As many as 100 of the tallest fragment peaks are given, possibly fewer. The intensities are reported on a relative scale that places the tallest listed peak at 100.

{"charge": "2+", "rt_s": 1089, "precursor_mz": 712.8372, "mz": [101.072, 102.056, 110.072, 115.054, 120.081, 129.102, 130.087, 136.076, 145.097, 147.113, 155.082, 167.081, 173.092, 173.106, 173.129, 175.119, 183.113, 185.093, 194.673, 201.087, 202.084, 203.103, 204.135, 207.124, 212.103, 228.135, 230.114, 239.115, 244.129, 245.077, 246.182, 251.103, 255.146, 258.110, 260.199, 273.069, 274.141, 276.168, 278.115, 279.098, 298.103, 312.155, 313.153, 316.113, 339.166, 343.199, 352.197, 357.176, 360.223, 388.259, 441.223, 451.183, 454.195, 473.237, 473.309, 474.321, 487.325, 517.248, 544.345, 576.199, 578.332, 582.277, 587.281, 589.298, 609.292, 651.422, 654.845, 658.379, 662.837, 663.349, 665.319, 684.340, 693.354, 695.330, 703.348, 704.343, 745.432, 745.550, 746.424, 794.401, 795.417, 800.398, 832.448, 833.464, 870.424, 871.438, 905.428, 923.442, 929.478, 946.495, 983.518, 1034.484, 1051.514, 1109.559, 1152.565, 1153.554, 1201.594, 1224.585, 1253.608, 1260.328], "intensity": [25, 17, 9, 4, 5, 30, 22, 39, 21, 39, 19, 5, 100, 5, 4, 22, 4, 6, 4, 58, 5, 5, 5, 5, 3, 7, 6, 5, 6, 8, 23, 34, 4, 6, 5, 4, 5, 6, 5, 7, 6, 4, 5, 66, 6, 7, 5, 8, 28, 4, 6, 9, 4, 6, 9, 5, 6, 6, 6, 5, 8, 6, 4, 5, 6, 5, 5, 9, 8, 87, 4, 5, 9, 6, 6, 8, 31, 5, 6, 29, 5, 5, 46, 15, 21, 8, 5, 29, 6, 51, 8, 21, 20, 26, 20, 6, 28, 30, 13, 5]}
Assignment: AEDYNSSNALNVK (confidence 0.99)
Chemical formula: C59H93N17O24
Mass error: +1.3 ppm
Bonds covered: 9 of 12
Source protein: Serine/threonine-protein kinase PAK 1 (PAK1, Q13153)
Species: Homo sapiens
Peak annotations: imm E at 102.056; y1-H2O at 129.102; y1-NH3 at 130.087; imm Y at 136.076; y1 at 147.113; a2 at 173.092; b2 at 201.087; int. LN at 228.135; int. ED at 245.077; y2 at 246.182; int. DY-CO at 251.103; int. YN at 278.115; int. DY at 279.098; b3-H2O at 298.103; b3 at 316.113; y3-NH3 at 343.199; y3 at 360.223; y4 at 473.309; y5 at 544.345; b5-NH3 at 576.199; y8 at 832.448; y9 at 946.495; y10 at 1109.559; y11 at 1224.585

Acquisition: The specimen is from Homo sapiens. Recorded for this sample: run type: fraction series; strain: Hep3B; material: cells; health: hepatocellular carcinoma; method: Q Exactive, data-dependent LC-MS/MS; fraction: fraction 18. Fragmentation technique: HCD.